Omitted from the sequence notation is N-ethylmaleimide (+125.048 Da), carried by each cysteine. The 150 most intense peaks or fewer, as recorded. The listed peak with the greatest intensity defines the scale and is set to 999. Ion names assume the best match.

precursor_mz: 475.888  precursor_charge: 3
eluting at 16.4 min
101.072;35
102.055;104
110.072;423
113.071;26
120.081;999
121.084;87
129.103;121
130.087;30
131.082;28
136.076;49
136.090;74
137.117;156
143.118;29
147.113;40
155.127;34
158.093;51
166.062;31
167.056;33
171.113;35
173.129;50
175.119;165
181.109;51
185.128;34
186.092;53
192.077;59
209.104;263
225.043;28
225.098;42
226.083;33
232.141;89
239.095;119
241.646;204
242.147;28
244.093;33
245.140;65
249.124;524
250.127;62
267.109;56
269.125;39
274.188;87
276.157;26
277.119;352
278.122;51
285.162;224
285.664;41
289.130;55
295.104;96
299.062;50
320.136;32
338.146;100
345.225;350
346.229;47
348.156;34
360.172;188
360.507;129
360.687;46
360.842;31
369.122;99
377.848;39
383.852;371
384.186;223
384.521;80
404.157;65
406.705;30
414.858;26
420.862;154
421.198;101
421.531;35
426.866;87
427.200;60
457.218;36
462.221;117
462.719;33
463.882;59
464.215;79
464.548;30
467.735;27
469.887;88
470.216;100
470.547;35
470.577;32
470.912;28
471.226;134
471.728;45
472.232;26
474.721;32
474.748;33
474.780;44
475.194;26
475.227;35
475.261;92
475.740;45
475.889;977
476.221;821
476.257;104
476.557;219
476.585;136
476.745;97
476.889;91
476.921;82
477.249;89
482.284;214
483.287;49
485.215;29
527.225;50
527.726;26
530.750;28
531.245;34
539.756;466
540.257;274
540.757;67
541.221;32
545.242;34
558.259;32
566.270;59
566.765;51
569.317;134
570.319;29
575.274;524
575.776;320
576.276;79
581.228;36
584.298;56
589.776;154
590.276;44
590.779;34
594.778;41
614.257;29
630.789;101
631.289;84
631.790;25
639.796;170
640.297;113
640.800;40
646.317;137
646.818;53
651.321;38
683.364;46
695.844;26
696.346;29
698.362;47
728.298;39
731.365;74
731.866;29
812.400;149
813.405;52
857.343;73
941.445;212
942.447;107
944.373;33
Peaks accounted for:
* 175.119 = y1 +R
* 274.188 = y2 +V
* 345.225 = y3 +A
* 482.284 = y4 +H
* 241.646 = y4 2+
* 569.317 = y5 +S
* 285.162 = y5 2+
* 698.362 = y6 +E
* 812.400 = y7 +N
* 406.705 = y7 2+
* 941.445 = y8 +E
* 471.226 = y8 2+
* 539.756 = y9 2+ +H
* 360.172 = y9 3+
* 575.274 = y10 2+ +A
* 383.852 = y10 3+
* 639.796 = y11 2+ +E
* 426.866 = y11 3+
* 277.119 = b2 +FE
* 348.156 = b3 +A
* 485.215 = b4 +H
* 614.257 = b5 +E
* 728.298 = b6 +N
* 857.343 = b7 +E
* 944.373 = b8 +S
* 541.221 = b9 2+ +H
* 158.093 = y1-NH3
* 276.157 = y5-H2O 2+
* 462.221 = y8-H2O 2+
* 530.750 = y9-H2O 2+
* 531.245 = y9-NH3 2+
* 566.270 = y10-H2O 2+
* 630.789 = y11-H2O 2+
* 249.124 = a2
* 457.218 = a4
* 469.887 = prec-H2O 3+
* 470.216 = prec-NH3 3+
* 475.889 = prec 3+
* 143.118 = int AV-CO
* 171.113 = int AV
* 181.109 = int AH-CO
* 209.104 = int AH
* 225.098 = int SH
* 226.083 = int EN-H2O
* 244.093 = int EN
* 267.109 = int HE
* 320.136 = int EAH-H2O
* 338.146 = int EAH
* 102.055 = imm. E
* 110.072 = imm. H
* 120.081 = imm. F
* 121.084 = imm. F M+1
* 242.147 = y4 2+ M+1
* 250.127 = a2 M+1
* 278.122 = b2 M+1
* 285.664 = y5 2+ M+1
* 346.229 = y3 M+1
* 360.507 = y9 3+ M+1
* 360.842 = y9 3+ M+2
* 384.186 = y10 3+ M+1
* 384.521 = y10 3+ M+2
* 427.200 = y11 3+ M+1
* 462.719 = y8-H2O 2+ M+1
* 470.547 = prec-NH3 3+ M+1
* 471.728 = y8 2+ M+1
* 472.232 = y8 2+ M+2
* 476.221 = prec 3+ M+1
* 476.557 = prec 3+ M+2
* 476.889 = prec 3+ M+3
* 483.287 = y4 M+1
* 540.257 = y9 2+ M+1
* 540.757 = y9 2+ M+2
* 570.319 = y5 M+1
* 575.776 = y10 2+ M+1
* 576.276 = y10 2+ M+2
* 631.289 = y11-H2O 2+ M+1
* 631.790 = y11-H2O 2+ M+2
* 640.297 = y11 2+ M+1
* 640.800 = y11 2+ M+2
* 813.405 = y7 M+1
* 942.447 = y8 M+1
Rank 1: FEAHENESHAVR
Assignment confidence: 99%
Calculated monoisotopic mass: 1424.6433 Da
Share of listed intensity explained: 75%
Bond coverage: 11 of 11
Order taken from the database: none

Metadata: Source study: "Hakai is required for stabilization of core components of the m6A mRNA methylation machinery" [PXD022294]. Species: Drosophila melanogaster. Sample conditions: strain: S2R+; material: cells; silac mix: Hakai knockdown (heavy) vs lacZ control knockdown (light), forward. Protease used: trypsin. Which instrument and fragmentation? Q Exactive Plus and HCD.